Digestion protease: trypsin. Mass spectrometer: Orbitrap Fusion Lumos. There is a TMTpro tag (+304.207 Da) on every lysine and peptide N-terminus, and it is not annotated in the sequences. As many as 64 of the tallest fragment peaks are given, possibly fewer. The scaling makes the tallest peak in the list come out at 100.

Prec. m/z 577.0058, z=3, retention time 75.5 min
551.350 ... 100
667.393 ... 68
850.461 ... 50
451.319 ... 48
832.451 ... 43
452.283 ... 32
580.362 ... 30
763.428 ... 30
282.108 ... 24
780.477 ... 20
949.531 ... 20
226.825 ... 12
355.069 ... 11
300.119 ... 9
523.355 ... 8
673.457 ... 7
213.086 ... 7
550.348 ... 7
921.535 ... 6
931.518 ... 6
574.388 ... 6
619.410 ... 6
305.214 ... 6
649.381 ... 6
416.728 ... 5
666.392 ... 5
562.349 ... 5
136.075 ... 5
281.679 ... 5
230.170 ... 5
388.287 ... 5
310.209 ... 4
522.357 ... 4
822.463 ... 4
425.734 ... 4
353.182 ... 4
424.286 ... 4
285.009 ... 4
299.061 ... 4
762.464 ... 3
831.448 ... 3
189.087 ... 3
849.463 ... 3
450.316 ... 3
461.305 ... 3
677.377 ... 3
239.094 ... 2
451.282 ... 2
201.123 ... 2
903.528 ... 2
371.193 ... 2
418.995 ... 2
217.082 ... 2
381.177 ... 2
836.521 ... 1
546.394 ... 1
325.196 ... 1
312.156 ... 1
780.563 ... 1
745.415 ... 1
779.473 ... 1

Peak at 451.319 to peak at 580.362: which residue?
The spacing comes out at 129.043. That corresponds to glutamate (E), residue mass 129.043.

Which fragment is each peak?
451.319 y1; 580.362 y2; 667.393 y3; 780.477 y4; 452.283 b1; 551.350 b2; 763.428 b4; 850.461 b5; 949.531 b6; 562.349 y2-H2O; 281.679 y2-H2O++; 649.381 y3-H2O; 325.196 y3-H2O++; 762.464 y4-H2O; 745.415 b4-H2O; 832.451 b5-H2O; 931.518 b6-H2O; 424.286 a1; 523.355 a2; 822.463 a5; 921.535 a6; 189.087 internal-SE-CO; 201.123 internal-LS; 213.086 internal-PD; 217.082 internal-SE; 282.108 internal-PDS-H2O; 300.119 internal-PDS; 312.156 internal-VPD; 305.214 whole tag

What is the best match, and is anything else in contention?
FVPDSVLSEK, 99%

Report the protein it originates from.
FAD dependent oxidoreductase domain-containing protein (Bd3778, Q6MGY8), residues 59 to 68.